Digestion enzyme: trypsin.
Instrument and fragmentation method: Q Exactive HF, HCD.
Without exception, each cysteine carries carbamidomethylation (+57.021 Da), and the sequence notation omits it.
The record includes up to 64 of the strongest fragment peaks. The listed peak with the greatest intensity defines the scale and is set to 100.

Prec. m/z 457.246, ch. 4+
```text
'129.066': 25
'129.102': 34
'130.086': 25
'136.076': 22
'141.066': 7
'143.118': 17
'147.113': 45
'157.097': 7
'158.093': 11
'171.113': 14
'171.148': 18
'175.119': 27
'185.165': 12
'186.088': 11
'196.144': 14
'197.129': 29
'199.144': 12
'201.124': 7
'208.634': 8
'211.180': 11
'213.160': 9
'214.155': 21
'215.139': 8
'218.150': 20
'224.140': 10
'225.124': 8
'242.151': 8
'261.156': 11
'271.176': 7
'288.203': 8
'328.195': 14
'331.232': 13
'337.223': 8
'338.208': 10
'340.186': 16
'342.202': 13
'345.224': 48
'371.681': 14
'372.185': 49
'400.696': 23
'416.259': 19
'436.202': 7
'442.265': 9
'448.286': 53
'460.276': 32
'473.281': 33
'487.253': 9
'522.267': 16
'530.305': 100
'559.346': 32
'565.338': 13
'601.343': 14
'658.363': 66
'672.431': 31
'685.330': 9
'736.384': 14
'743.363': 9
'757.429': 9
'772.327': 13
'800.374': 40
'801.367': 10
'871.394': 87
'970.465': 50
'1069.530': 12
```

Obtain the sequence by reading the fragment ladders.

Precursor (4+) at m/z 457.246: neutral mass 1824.955 Da.

Take water plus a proton (19.018) as the start and read the y series from the C-terminus:
y1 175.119: +156.101 = R
y2 288.203: +113.084 = L/I
y3 345.224: +57.021 = G
y4 416.259: +71.035 = A
y5 473.281: +57.022 = G
y6 530.305: +57.024 = G
y7 601.343: +71.038 = A
y8 658.363: +57.020 = G
y9 757.429: +99.066 = V
Mass difference, last y ion to MH+: 1068.53 = unidentified residues

We read the b series from the N-terminus, starting from a proton (1.007):
b2 199.144: +198.137 = possibly V + V
b? 522.267: +323.123 = maybe H + W; order not shown
b? 685.330: +163.063 = Y
b? 871.394: +186.064 = maybe W, or A + D, or E + G; order not shown
b? 970.465: +99.071 = V
b? 1069.530: +99.065 = V

Result: <gap 198.137><gap 323.123>Y<gap 186.064>VVVGAGGAGLR, incomplete where a mass is shown. Leu and Ile weigh the same, so both are written L.

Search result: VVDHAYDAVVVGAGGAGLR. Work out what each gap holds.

The gap of 198.137 is VV, calculated 198.137.
The gap of 323.123 is DHA, calculated 323.123.
The gap of 186.064 is DA, calculated 186.064.
Peptide mass: 1824.948 Da (calculated).

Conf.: almost certain
Explained peaks: y6 530.305; b8 871.394; y8 658.363; b9 970.465; y3 345.224; VG-CO internal 129.102; y5 473.281; y1 175.119; GA internal 129.066; imm. Y 136.076; y4 416.259; a2 171.148; AV-CO internal 143.118; b5 522.267; y7 601.343; y3-NH3 328.195; AV internal 171.113; b2 199.144; b10 1069.530; GAG internal 186.088; y1-NH3 158.093; y9 757.429; b6 685.330; y4++ 208.634; y2 288.203; AGL internal 242.151; VG internal 157.097; y2-NH3 271.176; b8++ 436.202